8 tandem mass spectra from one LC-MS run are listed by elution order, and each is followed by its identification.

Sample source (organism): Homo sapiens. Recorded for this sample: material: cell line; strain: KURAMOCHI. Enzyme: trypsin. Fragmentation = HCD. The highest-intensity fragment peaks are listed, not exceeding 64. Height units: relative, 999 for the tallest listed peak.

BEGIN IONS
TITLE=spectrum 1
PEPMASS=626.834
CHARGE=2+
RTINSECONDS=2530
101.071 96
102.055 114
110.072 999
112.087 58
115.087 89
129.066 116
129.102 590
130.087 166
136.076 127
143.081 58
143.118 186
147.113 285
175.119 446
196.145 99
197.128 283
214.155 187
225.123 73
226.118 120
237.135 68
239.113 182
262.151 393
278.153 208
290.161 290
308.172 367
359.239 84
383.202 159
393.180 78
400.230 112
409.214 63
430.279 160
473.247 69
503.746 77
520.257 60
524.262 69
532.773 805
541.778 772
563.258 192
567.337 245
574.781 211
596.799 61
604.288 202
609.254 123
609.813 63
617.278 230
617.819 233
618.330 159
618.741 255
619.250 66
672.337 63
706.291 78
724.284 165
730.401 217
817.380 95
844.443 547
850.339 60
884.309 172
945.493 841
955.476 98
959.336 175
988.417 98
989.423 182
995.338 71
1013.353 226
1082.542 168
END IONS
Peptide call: AVHTNYHAALR
Conf.: 99%
Peak labels: {"immonium H": 110.072, "immonium R-NH3": 112.087, "int. AA-CO": 115.087, "immonium Y": 136.076, "int. AA": 143.081, "a2": 143.118, "y1": 175.119, "int. VH": 237.135, "int. HT": 239.113, "b3-H2O": 290.161, "b3": 308.172, "y3": 359.239, "y4": 430.279, "y8 2+": 473.247, "y9-H2O 2+": 532.773, "y9 2+": 541.778, "y5": 567.337, "precursor-H2O 2+": 617.819, "y6": 730.401, "y7": 844.443, "y8": 945.493, "y9": 1082.542}

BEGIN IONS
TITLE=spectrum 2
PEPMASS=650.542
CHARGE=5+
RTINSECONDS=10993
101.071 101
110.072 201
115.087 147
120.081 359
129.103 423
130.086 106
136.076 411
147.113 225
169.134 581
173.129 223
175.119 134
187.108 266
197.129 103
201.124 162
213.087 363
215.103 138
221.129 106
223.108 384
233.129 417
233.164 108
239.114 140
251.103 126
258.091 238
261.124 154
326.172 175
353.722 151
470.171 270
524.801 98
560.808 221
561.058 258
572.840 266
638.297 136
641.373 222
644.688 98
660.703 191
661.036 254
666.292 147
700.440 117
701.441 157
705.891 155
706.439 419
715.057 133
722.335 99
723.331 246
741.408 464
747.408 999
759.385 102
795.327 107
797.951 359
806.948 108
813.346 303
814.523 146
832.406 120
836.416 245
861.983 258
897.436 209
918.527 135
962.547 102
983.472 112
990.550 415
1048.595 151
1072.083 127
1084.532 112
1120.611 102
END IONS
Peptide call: ETLPDPC[Carbamidomethyl]PVPYGSLQLAEHPHALAGRPGLR
Conf.: 90%
Peak labels: {"immonium Q": 101.071, "immonium H": 110.072, "immonium Y": 136.076, "y1": 175.119, "b2-H2O": 213.087, "b3-H2O": 326.172, "int. PDPC[Carbamidomethyl]": 470.171, "y11 2+": 572.840, "y12 2+": 641.373, "y19 3+": 660.703, "y19 3+ isotope": 661.036, "int. PDPC[Carbamidomethyl]PV": 666.292, "y13 2+": 705.891, "y20 3+": 715.057, "y14 2+": 741.408, "y21 3+": 747.408, "y15 2+": 797.951, "b7": 813.346, "y16 2+": 861.983, "y17 2+": 918.527, "y19 2+": 990.550, "y20 2+": 1072.083, "y21 2+": 1120.611}

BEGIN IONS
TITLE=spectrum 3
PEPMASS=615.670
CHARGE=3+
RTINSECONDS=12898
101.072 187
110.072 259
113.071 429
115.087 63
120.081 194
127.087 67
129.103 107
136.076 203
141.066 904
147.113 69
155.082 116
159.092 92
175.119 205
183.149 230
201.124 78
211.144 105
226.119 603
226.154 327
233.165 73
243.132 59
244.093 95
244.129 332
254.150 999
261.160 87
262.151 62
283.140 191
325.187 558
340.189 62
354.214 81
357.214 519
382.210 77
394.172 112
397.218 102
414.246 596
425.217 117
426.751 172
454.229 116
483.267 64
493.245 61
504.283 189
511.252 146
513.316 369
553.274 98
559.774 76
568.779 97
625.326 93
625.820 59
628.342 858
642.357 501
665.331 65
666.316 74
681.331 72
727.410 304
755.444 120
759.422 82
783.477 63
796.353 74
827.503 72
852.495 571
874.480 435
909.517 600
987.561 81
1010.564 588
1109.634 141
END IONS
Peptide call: [Carbamyl]-PLAEGPQVTGPIEVPAAR
Conf.: 99%
Peak labels: {"immonium Q": 101.072, "a1": 113.071, "int. GP-CO": 127.087, "b1": 141.066, "int. GP": 155.082, "y1": 175.119, "int. PI-CO": 183.149, "int. VT": 201.124, "int. PI": 211.144, "int. PQ": 226.119, "a2": 226.154, "int. IE": 243.132, "b2": 254.150, "int. GPQ": 283.140, "b3": 325.187, "int. PIE": 340.189, "int. GPQV": 382.210, "y4-NH3": 397.218, "y4": 414.246, "y8 2+": 426.751, "b4": 454.229, "b5-H2O": 493.245, "b5": 511.252, "y5": 513.316, "y6-NH3": 625.326, "y6": 642.357, "y7": 755.444, "y8": 852.495, "y9": 909.517, "y10": 1010.564, "y11": 1109.634}

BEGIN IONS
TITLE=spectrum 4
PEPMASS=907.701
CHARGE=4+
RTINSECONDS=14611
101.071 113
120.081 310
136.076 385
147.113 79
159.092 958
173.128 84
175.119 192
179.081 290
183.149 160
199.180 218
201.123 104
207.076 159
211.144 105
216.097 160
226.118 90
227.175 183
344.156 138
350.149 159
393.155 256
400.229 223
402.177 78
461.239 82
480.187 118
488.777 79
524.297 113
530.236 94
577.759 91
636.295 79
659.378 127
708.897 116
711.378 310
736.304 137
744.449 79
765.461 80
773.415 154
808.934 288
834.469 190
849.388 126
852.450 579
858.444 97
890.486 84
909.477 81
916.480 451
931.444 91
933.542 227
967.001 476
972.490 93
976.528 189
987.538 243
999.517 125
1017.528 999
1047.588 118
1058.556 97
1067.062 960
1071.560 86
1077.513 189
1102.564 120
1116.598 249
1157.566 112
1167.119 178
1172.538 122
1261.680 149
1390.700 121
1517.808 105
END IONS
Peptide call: [Carbamyl]-YWSQQIEESTTVVTTQSAEVGAAETTLTELRR
Conf.: 99%
Peak labels: {"immonium Q": 101.071, "immonium Y": 136.076, "immonium W": 159.092, "int. TV-CO": 173.128, "y1": 175.119, "a1": 179.081, "int. TV": 201.123, "b1": 207.076, "int. SQ": 216.097, "int. SQQ": 344.156, "b2": 393.155, "int. WSQ": 402.177, "b3": 480.187, "int. WSQQ": 530.236, "y13 2+": 708.897, "b5": 736.304, "y14 2+": 773.415, "y15 2+": 808.934, "b6": 849.388, "y16 2+": 852.450, "y17 2+": 916.480, "y18 2+": 967.001, "y19 2+": 1017.528, "y20-NH3 2+": 1058.556, "y20 2+": 1067.062, "y21 2+": 1116.598, "y22 2+": 1167.119}

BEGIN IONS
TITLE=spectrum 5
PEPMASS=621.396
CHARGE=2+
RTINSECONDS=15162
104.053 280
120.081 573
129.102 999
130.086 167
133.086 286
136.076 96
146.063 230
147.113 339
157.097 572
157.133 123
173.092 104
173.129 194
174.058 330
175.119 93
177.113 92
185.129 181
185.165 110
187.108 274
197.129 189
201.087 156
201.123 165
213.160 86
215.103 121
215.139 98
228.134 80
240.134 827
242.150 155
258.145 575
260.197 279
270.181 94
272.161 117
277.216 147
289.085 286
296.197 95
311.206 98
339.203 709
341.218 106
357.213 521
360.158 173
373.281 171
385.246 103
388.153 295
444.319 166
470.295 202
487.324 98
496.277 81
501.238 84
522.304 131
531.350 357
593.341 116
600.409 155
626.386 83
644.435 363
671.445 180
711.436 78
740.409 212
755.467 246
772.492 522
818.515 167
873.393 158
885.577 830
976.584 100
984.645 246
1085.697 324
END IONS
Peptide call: [Carbamyl]-ITVLQLSALLK
Conf.: 99%
Peak labels: {"a1": 129.102, "y1-NH3": 130.086, "y1": 147.113, "b1": 157.097, "int. AL-CO": 157.133, "int. TV-CO": 173.129, "int. AL": 185.129, "int. VL-CO": 185.165, "int. TV": 201.123, "int. VL": 213.160, "b2-H2O": 240.134, "int. LQ": 242.150, "b2": 258.145, "y2": 260.197, "int. LSA": 272.161, "b3-H2O": 339.203, "int. VLQ": 341.218, "b3": 357.213, "y3": 373.281, "int. LSAL": 385.246, "y4": 444.319, "b4": 470.295, "y5": 531.350, "y6": 644.435, "b6": 711.436, "y7-NH3": 755.467, "y7": 772.492, "y8": 885.577, "y9": 984.645, "y10": 1085.697}

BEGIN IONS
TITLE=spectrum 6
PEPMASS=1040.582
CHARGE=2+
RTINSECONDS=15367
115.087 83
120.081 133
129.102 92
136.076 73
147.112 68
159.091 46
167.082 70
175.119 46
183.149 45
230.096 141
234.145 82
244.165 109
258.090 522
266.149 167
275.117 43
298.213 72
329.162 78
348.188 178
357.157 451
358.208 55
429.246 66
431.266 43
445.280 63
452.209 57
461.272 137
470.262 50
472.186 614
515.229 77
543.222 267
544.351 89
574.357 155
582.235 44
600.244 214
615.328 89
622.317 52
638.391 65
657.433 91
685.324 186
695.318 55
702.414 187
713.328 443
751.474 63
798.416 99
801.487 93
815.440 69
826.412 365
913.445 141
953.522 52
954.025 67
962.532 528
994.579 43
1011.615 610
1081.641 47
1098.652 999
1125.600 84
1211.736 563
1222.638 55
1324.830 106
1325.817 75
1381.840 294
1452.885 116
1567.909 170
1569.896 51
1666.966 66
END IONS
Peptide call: [Carbamyl]-IPC[Carbamidomethyl]VDAGLISPLVQLLNSK
Conf.: 99%
Peak labels: {"a1": 129.102, "y1": 147.112, "int. PC[Carbamidomethyl]-CO": 230.096, "y2": 234.145, "int. PC[Carbamidomethyl]": 258.090, "y3": 348.188, "int. PC[Carbamidomethyl]V": 357.157, "y4": 461.272, "int. PC[Carbamidomethyl]VD": 472.186, "int. PC[Carbamidomethyl]VDA": 543.222, "y5": 574.357, "int. PC[Carbamidomethyl]VDAG": 600.244, "y6": 702.414, "y7": 801.487, "y18-H2O 2+": 953.522, "y18-NH3 2+": 954.025, "y18 2+": 962.532, "y9": 1011.615, "y10": 1098.652, "y11": 1211.736, "y12": 1324.830, "y13": 1381.840, "y14": 1452.885, "y15": 1567.909, "y16": 1666.966}

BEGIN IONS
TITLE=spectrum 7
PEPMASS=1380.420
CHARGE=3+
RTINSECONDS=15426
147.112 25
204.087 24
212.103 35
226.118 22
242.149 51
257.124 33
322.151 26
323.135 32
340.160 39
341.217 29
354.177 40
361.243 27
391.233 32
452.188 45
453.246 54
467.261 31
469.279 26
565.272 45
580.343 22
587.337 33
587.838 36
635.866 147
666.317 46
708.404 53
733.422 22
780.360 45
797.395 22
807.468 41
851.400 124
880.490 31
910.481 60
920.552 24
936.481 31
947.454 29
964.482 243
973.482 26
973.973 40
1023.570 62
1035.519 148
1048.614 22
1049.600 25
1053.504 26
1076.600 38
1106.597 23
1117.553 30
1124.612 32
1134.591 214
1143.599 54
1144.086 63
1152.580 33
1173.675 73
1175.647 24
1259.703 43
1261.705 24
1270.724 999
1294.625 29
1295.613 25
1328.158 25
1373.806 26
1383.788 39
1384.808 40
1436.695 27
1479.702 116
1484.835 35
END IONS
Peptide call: [Carbamyl]-GVDHLTNAIAVC[Carbamidomethyl]GQPQQLLQVLQQTLPPPVFQMLLTK
Conf.: 99%
Peak labels: {"y1": 147.112, "int. QP": 226.118, "int. QL": 242.149, "int. QQ": 257.124, "int. LQV": 341.217, "int. QPQ": 354.177, "y3": 361.243, "int. PPPV": 391.233, "b4": 452.188, "int. PQQL": 467.261, "int. QVLQ": 469.279, "b5": 565.272, "int. PQQLL": 580.343, "y10 2+": 587.337, "y10 2+ isotope": 587.838, "y11 2+": 635.866, "b6": 666.317, "int. PQQLLQ": 708.404, "y6": 733.422, "b7": 780.360, "b8": 851.400, "y7": 880.490, "a9": 936.481, "b9-NH3": 947.454, "b9": 964.482, "b18 2+": 973.482, "b10": 1035.519, "y9": 1076.600, "a11": 1106.597, "b11-NH3": 1117.553, "b11": 1134.591, "b21 2+": 1143.599, "y10": 1173.675, "y11": 1270.724, "b12": 1294.625, "y12": 1383.788, "b14": 1479.702, "y13": 1484.835}

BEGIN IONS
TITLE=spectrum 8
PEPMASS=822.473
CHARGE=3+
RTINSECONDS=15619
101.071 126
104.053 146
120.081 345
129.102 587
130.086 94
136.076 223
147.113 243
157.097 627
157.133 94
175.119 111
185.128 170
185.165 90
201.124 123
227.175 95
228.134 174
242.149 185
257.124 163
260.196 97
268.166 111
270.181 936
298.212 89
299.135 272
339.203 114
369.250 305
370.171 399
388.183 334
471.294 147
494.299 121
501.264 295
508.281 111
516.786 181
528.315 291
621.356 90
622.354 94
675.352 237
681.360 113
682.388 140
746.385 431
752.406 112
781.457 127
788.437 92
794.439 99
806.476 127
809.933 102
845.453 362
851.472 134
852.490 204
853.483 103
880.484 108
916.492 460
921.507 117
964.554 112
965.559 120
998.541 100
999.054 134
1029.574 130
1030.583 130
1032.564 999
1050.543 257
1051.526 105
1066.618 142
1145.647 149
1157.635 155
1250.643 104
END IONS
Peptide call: LALTAPPEALLMVLPFIC[Carbamidomethyl]NLLR
Conf.: 90%
Peak labels: {"immonium M": 104.053, "immonium F": 120.081, "a2": 157.133, "y1": 175.119, "b2": 185.128, "b3": 298.212, "int. LPFI": 471.294, "y8 2+": 516.786, "int. PPEALL": 621.356, "y5": 675.352, "y6": 788.437, "y8": 1032.564, "y9": 1145.647}